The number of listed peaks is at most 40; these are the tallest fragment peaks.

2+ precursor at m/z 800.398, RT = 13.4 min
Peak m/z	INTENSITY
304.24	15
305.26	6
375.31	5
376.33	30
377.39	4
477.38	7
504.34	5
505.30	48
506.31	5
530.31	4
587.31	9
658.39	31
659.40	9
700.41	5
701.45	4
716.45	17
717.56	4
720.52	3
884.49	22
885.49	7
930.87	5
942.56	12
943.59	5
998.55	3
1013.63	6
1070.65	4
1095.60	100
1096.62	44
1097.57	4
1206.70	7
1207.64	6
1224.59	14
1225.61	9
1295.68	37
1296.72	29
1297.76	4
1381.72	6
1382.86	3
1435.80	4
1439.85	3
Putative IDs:
1. (+304.21)-AEPNPEAGPEER	99%
Chemical formula: C60[13C]7H106N19[15N]O25
Theoretical neutral mass: 1598.7843 Da
Bond coverage: 8 of 11
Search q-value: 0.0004
Protein match: Diacylglycerol kinase zeta (Dgkz, O08560)
Position in protein: 424-435
Order taken from the database: P5-E6, P9-E10, E11-R12
Interpreted peaks: 304.24 y2, 530.31 y4, 587.31 y5, 658.39 y6, 884.49 y8, 998.55 y9, 1095.60 y10, 1224.59 y11, 376.33 b1, 505.30 b2, 716.45 b4, 942.56 b6, 1013.63 b7, 1070.65 b8, 1296.72 b10, 1206.70 y11-H2O, 477.38 a2, 377.39 b1 M+1, 506.31 b2 M+1, 659.40 y6 M+1, 717.56 b4 M+1, 885.49 y8 M+1, 943.59 b6 M+1, 1096.62 y10 M+1, 1225.61 y11 M+1, 1297.76 b10 M+1

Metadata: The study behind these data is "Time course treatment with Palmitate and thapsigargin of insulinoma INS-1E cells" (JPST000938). Sample source (organism): Rattus rattus. Experimental condition: material: INS-1E insulinoma cells; strain: INS-1E. Peptides were generated by digestion with trypsin. The instrument in this experiment was LTQ Orbitrap Velos; ions were fragmented by CID. MS2 resolution: low (0.5 m/z tolerance).